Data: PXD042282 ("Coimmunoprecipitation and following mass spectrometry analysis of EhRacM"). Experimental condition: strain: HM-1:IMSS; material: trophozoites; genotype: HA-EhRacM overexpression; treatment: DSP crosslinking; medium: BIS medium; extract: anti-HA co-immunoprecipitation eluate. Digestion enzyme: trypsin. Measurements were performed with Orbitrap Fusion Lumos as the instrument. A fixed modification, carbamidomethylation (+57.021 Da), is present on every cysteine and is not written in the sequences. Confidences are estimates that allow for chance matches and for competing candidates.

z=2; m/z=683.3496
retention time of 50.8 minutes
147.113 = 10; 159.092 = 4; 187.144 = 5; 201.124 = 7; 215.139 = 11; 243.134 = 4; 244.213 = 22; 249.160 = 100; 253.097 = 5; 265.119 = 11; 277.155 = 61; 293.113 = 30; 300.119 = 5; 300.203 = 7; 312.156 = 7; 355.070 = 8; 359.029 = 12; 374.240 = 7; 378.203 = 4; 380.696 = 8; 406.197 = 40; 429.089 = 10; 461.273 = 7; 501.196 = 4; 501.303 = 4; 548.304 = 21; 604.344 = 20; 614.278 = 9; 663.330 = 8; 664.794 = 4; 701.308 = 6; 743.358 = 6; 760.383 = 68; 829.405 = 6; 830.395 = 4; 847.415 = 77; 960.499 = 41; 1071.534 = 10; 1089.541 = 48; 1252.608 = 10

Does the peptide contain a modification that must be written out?
The answer is no.

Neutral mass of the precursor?
Multiplying (m/z − 1.00728) by 2 gives a neutral mass of 1364.685 Da.

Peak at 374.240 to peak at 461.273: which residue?
Between the peaks lies a gap of 87.033, matching serine (S), for which the residue mass is 87.032.

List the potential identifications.
IYEISPDSSNLK
Estimated confidence: near certain, 99%

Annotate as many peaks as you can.
y1 147.113
y3 374.240
y4 461.273
y5 548.304
y6 663.330
y7 760.383
y7^2 380.696
y8 847.415
y9 960.499
y10 1089.541
y11 1252.608
b2 277.155
b3 406.197
y7-17 743.358
y8-18 829.405
y8-17 830.395
y10-18 1071.534
a2 249.160
a3 378.203
int IS 201.124
int EI-28 215.139
int EI 243.134
int YE-28 265.119
int YE 293.113
int SPD 300.119
int PDSSN 501.196
int PDSSNL 614.278